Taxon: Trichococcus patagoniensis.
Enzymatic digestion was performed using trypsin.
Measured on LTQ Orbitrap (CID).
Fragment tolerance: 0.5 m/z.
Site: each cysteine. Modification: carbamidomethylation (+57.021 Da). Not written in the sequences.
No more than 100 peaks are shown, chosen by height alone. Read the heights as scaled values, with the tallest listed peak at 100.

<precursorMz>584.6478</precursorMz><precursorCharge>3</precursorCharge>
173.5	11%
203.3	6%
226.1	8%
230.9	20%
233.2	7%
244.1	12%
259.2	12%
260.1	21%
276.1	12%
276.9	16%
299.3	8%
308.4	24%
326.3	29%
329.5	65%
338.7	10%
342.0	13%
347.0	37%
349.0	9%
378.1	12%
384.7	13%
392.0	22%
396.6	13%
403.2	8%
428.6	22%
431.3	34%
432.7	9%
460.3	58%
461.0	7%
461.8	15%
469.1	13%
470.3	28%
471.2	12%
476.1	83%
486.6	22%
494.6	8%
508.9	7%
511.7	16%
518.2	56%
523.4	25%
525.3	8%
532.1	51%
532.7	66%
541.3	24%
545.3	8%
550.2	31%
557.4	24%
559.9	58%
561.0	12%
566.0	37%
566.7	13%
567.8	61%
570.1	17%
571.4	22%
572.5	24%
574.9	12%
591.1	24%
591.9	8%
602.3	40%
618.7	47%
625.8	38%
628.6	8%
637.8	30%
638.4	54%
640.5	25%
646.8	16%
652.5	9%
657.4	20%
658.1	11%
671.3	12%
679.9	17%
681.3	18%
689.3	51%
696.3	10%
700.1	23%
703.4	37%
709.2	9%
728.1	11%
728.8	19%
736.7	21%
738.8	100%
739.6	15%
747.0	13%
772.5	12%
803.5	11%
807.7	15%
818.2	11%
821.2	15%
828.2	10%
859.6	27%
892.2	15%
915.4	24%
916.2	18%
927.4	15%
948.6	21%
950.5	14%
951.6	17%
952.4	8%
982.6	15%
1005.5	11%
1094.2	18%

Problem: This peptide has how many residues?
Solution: 16 residues.

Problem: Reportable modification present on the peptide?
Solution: No.

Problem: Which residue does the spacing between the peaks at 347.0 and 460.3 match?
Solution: The gap equals 113.3 and corresponds to leucine or isoleucine (L/I), which has a residue mass of 113.1.

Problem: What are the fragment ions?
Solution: [(276.1, "y2+ or b2+"), (347.0, "y3+"), (460.3, "y4+"), (476.1, "b8++"), (532.7, "b9++"), (567.8, "b10++"), (646.8, "b12++"), (689.3, "y7+"), (703.4, "b13++"), (738.8, "y14++ or b14++"), (915.4, "y9+"), (916.2, "y9+ iso1"), (950.5, "b8+")]

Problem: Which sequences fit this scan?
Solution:
1) FQSAHHELIASAIATR - 99%